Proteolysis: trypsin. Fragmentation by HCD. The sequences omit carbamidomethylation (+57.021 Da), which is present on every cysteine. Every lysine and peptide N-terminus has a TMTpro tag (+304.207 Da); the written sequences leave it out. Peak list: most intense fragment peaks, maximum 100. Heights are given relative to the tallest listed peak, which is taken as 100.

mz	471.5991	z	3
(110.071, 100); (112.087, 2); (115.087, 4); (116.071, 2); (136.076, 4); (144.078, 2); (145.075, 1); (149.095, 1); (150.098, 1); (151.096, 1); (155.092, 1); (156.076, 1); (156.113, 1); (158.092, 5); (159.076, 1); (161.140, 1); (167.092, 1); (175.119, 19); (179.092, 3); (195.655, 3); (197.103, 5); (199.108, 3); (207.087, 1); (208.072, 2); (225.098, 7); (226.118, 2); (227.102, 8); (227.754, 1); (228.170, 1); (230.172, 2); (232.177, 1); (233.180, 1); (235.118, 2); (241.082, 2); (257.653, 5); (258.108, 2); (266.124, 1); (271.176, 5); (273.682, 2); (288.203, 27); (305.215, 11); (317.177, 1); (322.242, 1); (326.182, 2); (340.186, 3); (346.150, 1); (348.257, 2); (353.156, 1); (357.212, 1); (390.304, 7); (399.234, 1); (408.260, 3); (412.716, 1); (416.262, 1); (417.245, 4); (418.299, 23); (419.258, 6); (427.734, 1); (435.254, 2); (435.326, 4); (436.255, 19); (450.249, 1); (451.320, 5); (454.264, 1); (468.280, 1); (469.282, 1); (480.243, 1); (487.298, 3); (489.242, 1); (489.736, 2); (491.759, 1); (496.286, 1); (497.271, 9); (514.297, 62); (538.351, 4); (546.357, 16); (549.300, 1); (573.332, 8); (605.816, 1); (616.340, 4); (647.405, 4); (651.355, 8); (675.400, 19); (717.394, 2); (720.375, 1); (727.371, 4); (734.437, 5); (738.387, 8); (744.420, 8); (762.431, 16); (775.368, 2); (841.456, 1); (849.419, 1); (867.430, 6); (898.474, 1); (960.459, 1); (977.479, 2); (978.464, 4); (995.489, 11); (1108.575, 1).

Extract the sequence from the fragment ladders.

The precursor sits at m/z 471.5991 with charge 3+, so the neutral mass is 1411.775 Da.

Stepping through the y ions from the C-terminus, beginning from water plus a proton (19.018):
y1 175.119: +156.101 = R
y2 288.203: +113.084 = L/I
y3 417.245: +129.042 = E
y4 514.297: +97.052 = P
y5 651.355: +137.058 = H
y6 738.387: +87.032 = S
y7 867.430: +129.043 = E
y8 995.489: +128.059 = Q
From: last y ion; to: whole peptide (MH+); difference: 417.29 = L/I with the terminal +304.21

b series from the N-terminal end, starting value H+ (1.007):
b1 418.299: +417.292 = L/I with the terminal +304.21
b2 546.357: +128.058 = Q
b3 675.400: +129.043 = E
b4 762.431: +87.031 = S

The sequence assigned to this spectrum is IQESHPELR, and its computed mass is 1411.774 Da. The ladders do not distinguish L from I.

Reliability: 99%
What each peak is: 110.07 immonium H, 112.09 immonium R-NH3, 158.09 y1-NH3, 175.12 y1, 197.10 int. SH-CO, 199.11 int. PE-CO, 207.09 int. SH-H2O, 225.10 int. SH, 227.10 int. PE, 235.12 int. HP, 257.65 y4²⁺, 258.11 int. QE, 271.18 y2-NH3, 288.20 y2, 305.22 tag ion, 317.18 y5-H2O²⁺, 326.18 y5²⁺, 340.19 int. PEL, 390.30 a1, 399.23 y3-H2O, 417.25 y3, 418.30 b1, 450.25 b5²⁺, 489.24 y8-H2O²⁺, 489.74 y8-NH3²⁺, 496.29 y4-H2O, 497.27 y4-NH3, 514.30 y4, 546.36 b2, 647.41 a3, 651.36 y5, 675.40 b3, 720.38 y6-H2O, 734.44 a4, 738.39 y6, 744.42 b4-H2O, 762.43 b4, 849.42 y7-H2O, 867.43 y7, 977.48 y8-H2O, 978.46 y8-NH3, 995.49 y8